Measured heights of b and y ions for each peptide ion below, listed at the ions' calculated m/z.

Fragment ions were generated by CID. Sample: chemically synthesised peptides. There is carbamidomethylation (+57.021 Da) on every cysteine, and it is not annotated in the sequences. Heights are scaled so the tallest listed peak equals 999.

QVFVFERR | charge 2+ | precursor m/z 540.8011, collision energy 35
#1 Masse 175.119 Int. 314 [y1]
#2 Masse 228.134 Int. 103 [b2]
#3 Masse 304.169 Int. 18 [y4 2+]
#4 Masse 331.220 Int. 999 [y2]
#5 Masse 353.703 Int. 47 [y5 2+]
#6 Masse 375.203 Int. 160 [b3]
#7 Masse 427.238 Int. 183 [y6 2+]
#8 Masse 460.263 Int. 46 [y3]
#9 Masse 474.271 Int. 79 [b4]
#10 Masse 476.772 Int. 95 [y7 2+]
#11 Masse 607.331 Int. 143 [y4]
#12 Masse 621.340 Int. 35 [b5]
#13 Masse 706.399 Int. 101 [y5]
#14 Masse 750.382 Int. 320 [b6]
#15 Masse 853.468 Int. 183 [y6]
#16 Masse 906.483 Int. 308 [b7]
#17 Masse 952.536 Int. 28 [y7]

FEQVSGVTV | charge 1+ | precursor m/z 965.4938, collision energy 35
#1 Masse 277.118 Int. 9 [b2]
#2 Masse 318.202 Int. 1 [y3]
#3 Masse 375.224 Int. 1 [y4]
#4 Masse 405.177 Int. 49 [b3]
#5 Masse 462.256 Int. 20 [y5]
#6 Masse 504.245 Int. 58 [b4]
#7 Masse 561.324 Int. 33 [y6]
#8 Masse 591.277 Int. 50 [b5]
#9 Masse 648.299 Int. 90 [b6]
#10 Masse 689.383 Int. 39 [y7]
#11 Masse 747.367 Int. 999 [b7]
#12 Masse 818.425 Int. 1 [y8]
#13 Masse 848.415 Int. 379 [b8]

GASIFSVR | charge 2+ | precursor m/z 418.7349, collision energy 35
#1 Masse 129.066 Int. 20 [b2]
#2 Masse 175.119 Int. 27 [y1]
#3 Masse 216.098 Int. 59 [b3]
#4 Masse 274.187 Int. 45 [y2]
#5 Masse 311.190 Int. 360 [y5 2+]
#6 Masse 329.182 Int. 216 [b4]
#7 Masse 354.706 Int. 266 [y6 2+]
#8 Masse 361.219 Int. 224 [y3]
#9 Masse 390.224 Int. 8 [y7 2+]
#10 Masse 476.250 Int. 108 [b5]
#11 Masse 508.288 Int. 999 [y4]
#12 Masse 563.282 Int. 35 [b6]
#13 Masse 621.372 Int. 111 [y5]
#14 Masse 662.351 Int. 20 [b7]
#15 Masse 708.404 Int. 192 [y6]
#16 Masse 779.441 Int. 1 [y7]

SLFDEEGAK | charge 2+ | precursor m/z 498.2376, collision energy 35
#1 Masse 147.113 Int. 4 [y1]
#2 Masse 201.123 Int. 235 [b2]
#3 Masse 218.150 Int. 2 [y2]
#4 Masse 275.171 Int. 11 [y3]
#5 Masse 348.192 Int. 33 [b3]
#6 Masse 398.180 Int. 130 [y7 2+]
#7 Masse 404.214 Int. 13 [y4]
#8 Masse 454.722 Int. 22 [y8 2+]
#9 Masse 463.219 Int. 14 [b4]
#10 Masse 533.257 Int. 22 [y5]
#11 Masse 592.261 Int. 6 [b5]
#12 Masse 648.284 Int. 103 [y6]
#13 Masse 721.304 Int. 6 [b6]
#14 Masse 778.325 Int. 5 [b7]
#15 Masse 795.352 Int. 999 [y7]
#16 Masse 849.362 Int. 16 [b8]
#17 Masse 908.436 Int. 1 [y8]

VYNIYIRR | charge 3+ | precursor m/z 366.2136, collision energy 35
#1 Masse 166.114 Int. 1 [y2 2+]
#2 Masse 175.119 Int. 4 [y1]
#3 Masse 222.656 Int. 2 [y3 2+]
#4 Masse 263.139 Int. 110 [b2]
#5 Masse 304.187 Int. 17 [y4 2+]
#6 Masse 331.220 Int. 4 [y2]
#7 Masse 360.729 Int. 55 [y5 2+]
#8 Masse 377.182 Int. 6 [b3]
#9 Masse 417.751 Int. 999 [y6 2+]
#10 Masse 444.304 Int. 2 [y3]
#11 Masse 461.761 Int. 1 [b7 2+]
#12 Masse 499.283 Int. 454 [y7 2+]
#13 Masse 607.367 Int. 1 [y4]
#14 Masse 653.329 Int. 1 [b5]

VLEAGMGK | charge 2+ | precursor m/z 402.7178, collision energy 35
#1 Masse 147.113 Int. 10 [y1]
#2 Masse 204.134 Int. 16 [y2]
#3 Masse 213.160 Int. 320 [b2]
#4 Masse 232.120 Int. 2 [y5 2+]
#5 Masse 296.642 Int. 7 [y6 2+]
#6 Masse 335.175 Int. 7 [y3]
#7 Masse 342.202 Int. 45 [b3]
#8 Masse 353.184 Int. 19 [y7 2+]
#9 Masse 392.196 Int. 62 [y4]
#10 Masse 413.239 Int. 14 [b4]
#11 Masse 463.233 Int. 121 [y5]
#12 Masse 470.261 Int. 5 [b5]
#13 Masse 592.276 Int. 999 [y6]
#14 Masse 601.301 Int. 9 [b6]
#15 Masse 658.323 Int. 16 [b7]
#16 Masse 705.360 Int. 74 [y7]

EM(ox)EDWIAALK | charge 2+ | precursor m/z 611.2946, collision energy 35
#1 Masse 258.181 Int. 77 [y5 2+]
#2 Masse 260.197 Int. 308 [y2]
#3 Masse 277.085 Int. 154 [b2]
#4 Masse 331.234 Int. 415 [y3]
#5 Masse 351.221 Int. 76 [y6 2+]
#6 Masse 402.271 Int. 999 [y4]
#7 Masse 406.128 Int. 35 [b3]
#8 Masse 473.256 Int. 137 [y8 2+]
#9 Masse 515.355 Int. 905 [y5]
#10 Masse 521.155 Int. 155 [b4]
#11 Masse 546.773 Int. 445 [y9 2+]
#12 Masse 701.434 Int. 448 [y6]
#13 Masse 707.234 Int. 132 [b5]
#14 Masse 816.461 Int. 235 [y7]
#15 Masse 820.318 Int. 197 [b6]
#16 Masse 891.355 Int. 71 [b7]
#17 Masse 945.504 Int. 638 [y8]
#18 Masse 962.392 Int. 331 [b8]
#19 Masse 1075.476 Int. 308 [b9]
#20 Masse 1092.539 Int. 101 [y9]

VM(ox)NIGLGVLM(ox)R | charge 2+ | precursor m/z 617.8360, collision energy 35
#1 Masse 175.119 Int. 2 [y1]
#2 Masse 247.111 Int. 91 [b2]
#3 Masse 296.168 Int. 2 [y5 2+]
#4 Masse 322.154 Int. 50 [y2]
#5 Masse 361.154 Int. 139 [b3]
#6 Masse 381.221 Int. 8 [y7 2+]
#7 Masse 435.238 Int. 204 [y3]
#8 Masse 437.763 Int. 2 [y8 2+]
#9 Masse 474.238 Int. 415 [b4]
#10 Masse 494.784 Int. 7 [y9 2+]
#11 Masse 531.260 Int. 50 [b5]
#12 Masse 534.307 Int. 71 [y4]
#13 Masse 568.302 Int. 132 [y10 2+]
#14 Masse 591.328 Int. 479 [y5]
#15 Masse 644.344 Int. 136 [b6]
#16 Masse 701.365 Int. 23 [b7]
#17 Masse 704.412 Int. 117 [y6]
#18 Masse 761.434 Int. 999 [y7]
#19 Masse 800.433 Int. 97 [b8]
#20 Masse 874.518 Int. 100 [y8]
#21 Masse 913.518 Int. 41 [b9]
#22 Masse 988.561 Int. 436 [y9]
#23 Masse 1060.553 Int. 39 [b10]
#24 Masse 1135.596 Int. 1 [y10]

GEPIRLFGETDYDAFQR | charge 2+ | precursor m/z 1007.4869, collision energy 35
#1 Masse 284.124 Int. 1 [b3]
#2 Masse 303.178 Int. 9 [y2]
#3 Masse 397.208 Int. 7 [b4]
#4 Masse 450.246 Int. 22 [y3]
#5 Masse 500.267 Int. 3 [b9 2+]
#6 Masse 521.283 Int. 999 [y4]
#7 Masse 550.790 Int. 2 [b10 2+]
#8 Masse 553.309 Int. 59 [b5]
#9 Masse 601.260 Int. 4 [y10 2+]
#10 Masse 608.304 Int. 7 [b11 2+]
#11 Masse 636.310 Int. 30 [y5]
#12 Masse 666.393 Int. 21 [b6]
#13 Masse 747.349 Int. 6 [b13 2+]
#14 Masse 782.868 Int. 33 [b14 2+]
#15 Masse 799.373 Int. 852 [y6]
#16 Masse 809.386 Int. 44 [y13 2+]
#17 Masse 813.462 Int. 76 [b7]
#18 Masse 856.402 Int. 8 [b15 2+]
#19 Masse 865.928 Int. 5 [y14 2+]
#20 Masse 870.483 Int. 37 [b8]
#21 Masse 920.431 Int. 11 [b16 2+]
#22 Masse 978.976 Int. 11 [y16 2+]
#23 Masse 999.526 Int. 247 [b9]
#24 Masse 1015.448 Int. 90 [y8]
#25 Masse 1100.573 Int. 24 [b10]
#26 Masse 1144.491 Int. 30 [y9]
#27 Masse 1201.512 Int. 126 [y10]
#28 Masse 1215.600 Int. 874 [b11]
#29 Masse 1348.580 Int. 112 [y11]
#30 Masse 1378.664 Int. 33 [b12]
#31 Masse 1461.664 Int. 125 [y12]
#32 Masse 1493.691 Int. 755 [b13]
#33 Masse 1564.728 Int. 42 [b14]
#34 Masse 1617.766 Int. 1 [y13]
#35 Masse 1711.796 Int. 38 [b15]
#36 Masse 1730.850 Int. 1 [y14]
#37 Masse 1839.855 Int. 52 [b16]

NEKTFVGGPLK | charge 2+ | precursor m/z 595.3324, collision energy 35
#1 Masse 236.150 Int. 1 [y5 2+]
#2 Masse 244.093 Int. 89 [b2]
#3 Masse 260.197 Int. 11 [y2]
#4 Masse 357.250 Int. 47 [y3]
#5 Masse 359.218 Int. 9 [y7 2+]
#6 Masse 360.190 Int. 5 [b6 2+]
#7 Masse 372.188 Int. 51 [b3]
#8 Masse 414.271 Int. 69 [y4]
#9 Masse 417.211 Int. 5 [b8 2+]
#10 Masse 465.738 Int. 20 [b9 2+]
#11 Masse 471.293 Int. 338 [y5]
#12 Masse 473.235 Int. 108 [b4]
#13 Masse 473.790 Int. 508 [y9 2+]
#14 Masse 522.280 Int. 17 [b10 2+]
#15 Masse 538.311 Int. 126 [y10 2+]
#16 Masse 570.361 Int. 210 [y6]
#17 Masse 620.304 Int. 34 [b5]
#18 Masse 717.429 Int. 448 [y7]
#19 Masse 719.372 Int. 98 [b6]
#20 Masse 776.394 Int. 28 [b7]
#21 Masse 818.477 Int. 999 [y8]
#22 Masse 833.415 Int. 49 [b8]
#23 Masse 930.468 Int. 11 [b9]
#24 Masse 946.572 Int. 321 [y9]
#25 Masse 1043.552 Int. 92 [b10]
#26 Masse 1075.615 Int. 6 [y10]

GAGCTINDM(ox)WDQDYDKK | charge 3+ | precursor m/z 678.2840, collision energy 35
#1 Masse 195.621 Int. 1 [y3 2+]
#2 Masse 275.208 Int. 41 [y2]
#3 Masse 277.153 Int. 3 [y4 2+]
#4 Masse 346.118 Int. 32 [b4]
#5 Masse 390.235 Int. 16 [y3]
#6 Masse 398.695 Int. 28 [y6 2+]
#7 Masse 447.166 Int. 20 [b5]
#8 Masse 456.209 Int. 15 [y7 2+]
#9 Masse 549.249 Int. 20 [y8 2+]
#10 Masse 553.298 Int. 20 [y4]
#11 Masse 560.250 Int. 33 [b6]
#12 Masse 622.766 Int. 65 [y9 2+]
#13 Masse 668.325 Int. 69 [y5]
#14 Masse 737.301 Int. 381 [y11 2+]
#15 Masse 789.320 Int. 13 [b8]
#16 Masse 793.843 Int. 391 [y12 2+]
#17 Masse 796.384 Int. 35 [y6]
#18 Masse 844.367 Int. 999 [y13 2+]
#19 Masse 911.411 Int. 13 [y7]
#20 Masse 924.382 Int. 172 [y14 2+]
#21 Masse 936.355 Int. 5 [b9]
#22 Masse 952.893 Int. 893 [y15 2+]
#23 Masse 988.412 Int. 2 [y16 2+]
#24 Masse 1097.490 Int. 9 [y8]
#25 Masse 1122.434 Int. 4 [b10]
#26 Masse 1237.461 Int. 9 [b11]
#27 Masse 1244.525 Int. 5 [y9]
#28 Masse 1359.552 Int. 1 [y10]
#29 Masse 1365.520 Int. 2 [b12]
#30 Masse 1473.595 Int. 1 [y11]
#31 Masse 1480.547 Int. 1 [b13]
#32 Masse 1758.637 Int. 1 [b15]